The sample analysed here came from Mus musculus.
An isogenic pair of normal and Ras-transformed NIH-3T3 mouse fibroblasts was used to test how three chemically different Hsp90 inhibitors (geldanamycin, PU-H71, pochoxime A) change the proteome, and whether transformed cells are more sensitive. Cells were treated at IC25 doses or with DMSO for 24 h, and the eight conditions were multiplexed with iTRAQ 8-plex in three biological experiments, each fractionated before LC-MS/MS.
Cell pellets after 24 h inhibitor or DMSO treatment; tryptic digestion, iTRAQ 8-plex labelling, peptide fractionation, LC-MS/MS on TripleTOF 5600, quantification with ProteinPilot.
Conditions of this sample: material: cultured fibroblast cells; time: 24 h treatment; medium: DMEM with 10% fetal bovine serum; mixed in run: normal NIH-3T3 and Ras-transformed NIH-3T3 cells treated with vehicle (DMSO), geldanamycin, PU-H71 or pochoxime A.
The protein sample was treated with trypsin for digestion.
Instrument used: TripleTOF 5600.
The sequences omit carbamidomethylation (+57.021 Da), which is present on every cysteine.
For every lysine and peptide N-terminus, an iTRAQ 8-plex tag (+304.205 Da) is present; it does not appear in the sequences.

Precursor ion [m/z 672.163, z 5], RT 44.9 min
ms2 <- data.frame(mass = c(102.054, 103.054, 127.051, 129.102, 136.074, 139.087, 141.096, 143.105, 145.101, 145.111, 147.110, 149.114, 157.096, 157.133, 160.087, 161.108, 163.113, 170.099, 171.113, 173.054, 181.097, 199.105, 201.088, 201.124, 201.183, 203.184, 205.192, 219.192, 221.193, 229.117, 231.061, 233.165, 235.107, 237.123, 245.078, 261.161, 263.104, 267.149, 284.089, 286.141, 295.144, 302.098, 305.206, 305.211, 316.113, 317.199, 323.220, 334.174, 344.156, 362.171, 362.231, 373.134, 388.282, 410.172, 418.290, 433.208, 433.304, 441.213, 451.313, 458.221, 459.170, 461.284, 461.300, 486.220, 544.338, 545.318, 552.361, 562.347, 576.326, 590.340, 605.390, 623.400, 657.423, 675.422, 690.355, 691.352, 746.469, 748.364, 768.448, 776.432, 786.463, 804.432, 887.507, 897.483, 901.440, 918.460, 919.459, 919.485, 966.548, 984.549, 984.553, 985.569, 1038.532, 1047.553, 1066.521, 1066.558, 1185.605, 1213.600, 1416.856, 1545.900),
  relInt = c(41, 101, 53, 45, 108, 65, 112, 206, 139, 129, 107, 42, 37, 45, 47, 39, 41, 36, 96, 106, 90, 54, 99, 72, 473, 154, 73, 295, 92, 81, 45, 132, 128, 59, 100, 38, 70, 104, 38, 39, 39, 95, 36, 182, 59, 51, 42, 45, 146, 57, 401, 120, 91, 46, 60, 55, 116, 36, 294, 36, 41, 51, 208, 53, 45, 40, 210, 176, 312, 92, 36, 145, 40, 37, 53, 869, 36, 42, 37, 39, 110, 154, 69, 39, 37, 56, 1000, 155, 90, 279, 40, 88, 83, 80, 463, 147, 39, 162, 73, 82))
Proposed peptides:
#1 GVDDLDFFIGDEAIEKPTYATK 0.99
Modified residues: only the fixed ones; Elemental formula: C132[13C]21H238N33[15N]3O47; From protein: Actin-related protein 3 (Actr3, Q99JY9); Position in protein: 54-75; Protein's organism: Mus musculus; Observed mass: 3355.779 Da; Order not fixed by the main ion series: I9-I14
Peak assignments: 102.054 [immonium E], 136.074 [immonium Y], 171.113 [IG internal], 173.054 [GD internal], 181.097 [PT-H2O internal], 199.105 [PT internal], 201.124 [DL-CO internal], 229.117 [DL internal], 231.061 [DD internal], 235.107 [YA internal], 267.149 [FF-CO internal], 295.144 [FF internal], 302.098 [GDE internal], 305.211 [cleaved tag], 316.113 [DEA internal], 344.156 [PTY-H2O internal], 362.171 [PTY internal], 362.231 [b(1)], 373.134 [GDEA internal], 433.208 [FIGD internal], 433.304 [a(2)], 451.313 [y(1)], 459.170 [DDLD internal], 461.300 [b(2)], 544.338 [EK-H2O internal], 552.361 [y(2)], 562.347 [EK internal], 576.326 [b(3)], 605.390 [y(3)-H2O], 623.400 [y(3)], 691.352 [b(4)], 746.469 [AIEK internal], 768.448 [y(4)-H2O], 786.463 [y(4)], 804.432 [b(5)], 887.507 [y(5)], 901.440 [b(6)-H2O], 919.459 [b(6)], 966.548 [y(6)-H2O], 984.553 [y(6)], 1038.532 [a(7)], 1066.521 [b(7)], 1185.605 [a(8)], 1213.600 [b(8)], 1416.856 [y(7)], 1545.900 [y(8)]